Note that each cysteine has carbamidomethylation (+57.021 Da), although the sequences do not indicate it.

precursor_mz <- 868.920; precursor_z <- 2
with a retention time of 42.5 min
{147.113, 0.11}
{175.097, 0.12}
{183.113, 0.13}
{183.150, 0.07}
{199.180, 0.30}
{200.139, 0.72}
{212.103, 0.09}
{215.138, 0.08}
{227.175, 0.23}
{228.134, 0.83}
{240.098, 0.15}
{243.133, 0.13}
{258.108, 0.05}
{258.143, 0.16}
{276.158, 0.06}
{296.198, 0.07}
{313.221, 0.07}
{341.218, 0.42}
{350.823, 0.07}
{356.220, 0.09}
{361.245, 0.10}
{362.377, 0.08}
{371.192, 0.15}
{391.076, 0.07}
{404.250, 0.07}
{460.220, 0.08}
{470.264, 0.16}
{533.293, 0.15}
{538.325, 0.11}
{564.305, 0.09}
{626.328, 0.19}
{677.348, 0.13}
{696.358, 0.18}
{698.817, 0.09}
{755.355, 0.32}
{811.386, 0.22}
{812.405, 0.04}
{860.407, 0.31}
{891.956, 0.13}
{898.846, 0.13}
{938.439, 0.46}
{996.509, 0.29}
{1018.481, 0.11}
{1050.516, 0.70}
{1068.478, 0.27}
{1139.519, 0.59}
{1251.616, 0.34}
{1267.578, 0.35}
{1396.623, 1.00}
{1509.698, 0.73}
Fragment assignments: 1396.623 y11+, 228.134 b2+, 1509.698 y12+, 200.139 a2+, 1139.519 y9+, 341.218 b3+, 1267.578 y10+, 755.355 y12++, 860.407 precursor-NH3++, 199.180 internal-LI-CO, 1068.478 y8+, 227.175 internal-LI, 811.386 y6+, 696.358 y5+, 470.264 b4+, 258.143 y2-H2O+, 371.192 internal-IEQ, 533.293 y4+, 240.098 internal-EQ-H2O, 243.133 internal-IE, 147.113 y1+, 356.220 internal-LIE, 698.817 y11++, 215.138 internal-IE-CO, 404.250 y3+, 313.221 a3+, 276.158 y2+, 258.108 internal-EQ
Possible sequences: {"NLIEQAEQDYEKEK": 0.99}
Formula: C74H117N19O29 | Matched intensity: 69% | Bonds covered: 11 of 13 | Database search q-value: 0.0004

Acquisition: Source species: Arabidopsis thaliana. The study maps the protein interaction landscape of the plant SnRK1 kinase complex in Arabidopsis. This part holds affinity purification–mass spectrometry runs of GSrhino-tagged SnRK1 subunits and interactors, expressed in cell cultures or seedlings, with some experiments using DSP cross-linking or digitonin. Protein digestion was performed with trypsin.